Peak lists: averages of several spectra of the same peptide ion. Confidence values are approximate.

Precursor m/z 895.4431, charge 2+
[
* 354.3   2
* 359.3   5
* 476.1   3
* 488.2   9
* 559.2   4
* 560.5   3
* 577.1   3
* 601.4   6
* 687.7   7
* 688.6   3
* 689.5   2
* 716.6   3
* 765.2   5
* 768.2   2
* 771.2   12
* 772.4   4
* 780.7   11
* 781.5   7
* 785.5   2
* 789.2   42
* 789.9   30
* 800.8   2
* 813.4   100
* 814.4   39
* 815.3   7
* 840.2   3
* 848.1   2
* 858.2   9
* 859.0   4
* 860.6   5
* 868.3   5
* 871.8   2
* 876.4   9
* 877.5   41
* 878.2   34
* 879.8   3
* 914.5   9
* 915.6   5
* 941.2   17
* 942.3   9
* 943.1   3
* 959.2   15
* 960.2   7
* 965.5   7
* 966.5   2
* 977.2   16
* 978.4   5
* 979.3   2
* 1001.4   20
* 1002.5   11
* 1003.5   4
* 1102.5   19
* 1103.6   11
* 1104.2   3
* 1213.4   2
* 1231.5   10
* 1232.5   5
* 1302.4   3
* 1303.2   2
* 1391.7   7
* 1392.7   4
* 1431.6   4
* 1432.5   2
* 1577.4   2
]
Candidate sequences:
#1 LVWC(+57.02)ETSTPDLELAR | secure
Mods: carbamidomethylation on C4 | Intensity explained: 60% | Cleavages seen: 9 of 14 | Source protein: Isocitrate lyase (aceA, P0A9G6) | Position in protein: 285-299 | Organism: Escherichia coli
Peak assignments:
[
* 354.3   2 ?
* 359.3   5 y3
* 476.1   3 ?
* 488.2   9 y4
* 559.2   4 b4
* 560.5   3 ?
* 577.1   3 ?
* 601.4   6 y5
* 687.7   7 ?
* 688.6   3 ?
* 689.5   2 ?
* 716.6   3 ?
* 765.2   5 ?
* 768.2   2 ?
* 771.2   12 b6-H2O
* 772.4   4 ?
* 780.7   11 ?
* 781.5   7 ?
* 785.5   2 ?
* 789.2   42 b6
* 789.9   30 ?
* 800.8   2 ?
* 813.4   100 y7
* 814.4   39 y7 isotope
* 815.3   7 ?
* 840.2   3 ?
* 848.1   2 ?
* 858.2   9 b7-H2O
* 859.0   4 ?
* 860.6   5 ?
* 868.3   5 ?
* 871.8   2 ?
* 876.4   9 b7
* 877.5   41 ?
* 878.2   34 ?
* 879.8   3 ?
* 914.5   9 y8
* 915.6   5 y8 isotope
* 941.2   17 ?
* 942.3   9 ?
* 943.1   3 ?
* 959.2   15 b8-H2O
* 960.2   7 b8-H2O isotope
* 965.5   7 ?
* 966.5   2 ?
* 977.2   16 b8
* 978.4   5 ?
* 979.3   2 ?
* 1001.4   20 y9
* 1002.5   11 y9 isotope
* 1003.5   4 ?
* 1102.5   19 y10
* 1103.6   11 y10 isotope
* 1104.2   3 ?
* 1213.4   2 y11-H2O
* 1231.5   10 y11
* 1232.5   5 y11 isotope
* 1302.4   3 b11
* 1303.2   2 ?
* 1391.7   7 y12
* 1392.7   4 y12 isotope
* 1431.6   4 b12
* 1432.5   2 b12 isotope
* 1577.4   2 ?
]

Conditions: Material from Escherichia coli was analysed. MS/MS fragmentation: CID. Low-resolution MS/MS; allow 0.5 m/z on fragment masses.